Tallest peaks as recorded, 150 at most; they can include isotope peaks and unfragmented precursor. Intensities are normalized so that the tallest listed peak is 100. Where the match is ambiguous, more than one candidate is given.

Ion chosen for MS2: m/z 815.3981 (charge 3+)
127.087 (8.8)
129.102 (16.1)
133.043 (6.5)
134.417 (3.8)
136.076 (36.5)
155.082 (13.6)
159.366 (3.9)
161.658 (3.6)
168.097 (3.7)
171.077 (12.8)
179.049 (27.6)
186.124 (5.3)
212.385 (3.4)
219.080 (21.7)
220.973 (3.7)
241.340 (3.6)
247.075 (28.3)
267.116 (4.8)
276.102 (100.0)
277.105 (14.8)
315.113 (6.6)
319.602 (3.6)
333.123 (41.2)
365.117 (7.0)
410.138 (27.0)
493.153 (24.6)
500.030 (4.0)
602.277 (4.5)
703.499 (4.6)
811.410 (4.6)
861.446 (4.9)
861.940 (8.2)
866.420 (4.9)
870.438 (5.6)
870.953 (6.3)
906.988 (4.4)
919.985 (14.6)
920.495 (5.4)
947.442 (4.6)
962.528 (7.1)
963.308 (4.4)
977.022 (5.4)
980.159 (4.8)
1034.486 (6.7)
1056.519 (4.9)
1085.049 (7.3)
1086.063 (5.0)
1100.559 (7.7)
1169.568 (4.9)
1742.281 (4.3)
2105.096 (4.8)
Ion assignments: internal GP-CO at 127.09 | imm C(cam) at 133.04 | imm Y at 136.08 | internal GP at 155.08 | y1 at 179.05 | internal GK at 186.12 | a2 at 219.08 | b2 at 247.08 | y2 at 276.10 | y2 iso1 at 277.11 | y3-H2O at 315.11 | y3 at 333.12 | b3 at 410.14 | y4 at 493.15 | b15-H2O(2+) at 861.45 | b15-NH3(2+) at 861.94 | b15(2+) at 870.44 | b16(2+) at 919.99 | y8 at 947.44 | y9 at 1034.49 | b19(2+) at 1085.05 | b10 at 1169.57
Putative peptide: DMYMGKTTKLQLSKNVIC(+57.02)GPC(+57.02) (prob. 0.99)
Modified residues: carbamidomethylation on C18 and carbamidomethylation on C21; Formula: C103H174N28O32S4; Calculated mass: 2443.1732 Da; Matched intensity: 73%; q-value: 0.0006; Organism: Trichoplusia ni; Order taken from the database: D1-M2, M4-L10, Q11-L12, K14-N15

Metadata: The specimen is from Trichoplusia ni. Experimental condition: strain: High Five cells; material: purified recombinant human UBR4/KCMF1/CALM1 complex with copurified insect proteins; extract: HisTrap affinity and size-exclusion purification. Digestion enzyme: Asp-N. Acquisition details: instrument Orbitrap Exploris 480, fragmentation HCD.